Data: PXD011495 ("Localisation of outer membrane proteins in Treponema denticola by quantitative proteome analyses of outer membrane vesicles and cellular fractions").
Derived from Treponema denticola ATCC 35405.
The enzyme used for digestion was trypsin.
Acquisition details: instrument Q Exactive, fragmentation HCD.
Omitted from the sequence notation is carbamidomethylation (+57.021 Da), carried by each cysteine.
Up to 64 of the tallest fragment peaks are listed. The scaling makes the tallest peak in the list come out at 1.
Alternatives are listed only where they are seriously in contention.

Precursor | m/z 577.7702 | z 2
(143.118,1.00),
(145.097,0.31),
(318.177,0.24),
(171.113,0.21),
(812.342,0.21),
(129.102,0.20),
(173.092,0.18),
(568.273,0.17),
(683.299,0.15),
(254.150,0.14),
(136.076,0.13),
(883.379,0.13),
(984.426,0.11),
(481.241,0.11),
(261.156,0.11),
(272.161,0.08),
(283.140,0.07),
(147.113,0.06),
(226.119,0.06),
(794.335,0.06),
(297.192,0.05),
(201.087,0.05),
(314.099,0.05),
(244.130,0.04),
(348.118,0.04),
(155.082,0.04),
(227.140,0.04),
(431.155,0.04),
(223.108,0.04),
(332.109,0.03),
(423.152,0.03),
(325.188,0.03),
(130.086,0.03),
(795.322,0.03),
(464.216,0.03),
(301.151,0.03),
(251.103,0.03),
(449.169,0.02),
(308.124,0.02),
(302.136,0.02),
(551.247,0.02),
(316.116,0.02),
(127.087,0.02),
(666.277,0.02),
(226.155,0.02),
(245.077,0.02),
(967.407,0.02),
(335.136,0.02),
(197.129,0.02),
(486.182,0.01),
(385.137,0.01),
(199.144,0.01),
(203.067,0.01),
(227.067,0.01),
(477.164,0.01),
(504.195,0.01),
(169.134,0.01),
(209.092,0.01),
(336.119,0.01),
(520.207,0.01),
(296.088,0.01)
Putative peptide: GITAEDSYGNK, probability 99%
Explained intensity: 90% | Bond coverage: 9 of 10 | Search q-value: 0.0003 | Protein match: Galactose/glucose-binding lipoprotein (mglB, Q73KK1) | Taxon: Treponema denticola | Neutral mass: 1153.526 Da
Ion assignments: 129.10 is y1-H2O, 130.09 is y1-NH3, 136.08 is imm. Y, 143.12 is a2, 145.10 is int(TA-CO), 147.11 is y1, 155.08 is int(TA-H2O), 171.11 is b2, 173.09 is int(TA), 201.09 is int(AE), 203.07 is int(DS), 223.11 is int(SY-CO), 227.07 is int(ED-H2O), 244.13 is y2-NH3, 245.08 is int(ED), 251.10 is int(SY), 254.15 is b3-H2O, 261.16 is y2, 272.16 is b3, 301.15 is y3-NH3, 302.14 is int(TAE), 308.12 is int(SYG), 314.10 is int(EDS-H2O), 316.12 is int(AED), 318.18 is y3, 325.19 is b4-H2O, 332.11 is int(EDS), 335.14 is int(YGN), 423.15 is int(DSYG), 464.22 is y4-NH3, 481.24 is y4, 551.25 is y5-NH3, 568.27 is y5, 666.28 is y6-NH3, 683.30 is y6, 794.34 is y7-H2O, 795.32 is y7-NH3, 812.34 is y7, 883.38 is y8, 967.41 is y9-NH3, 984.43 is y9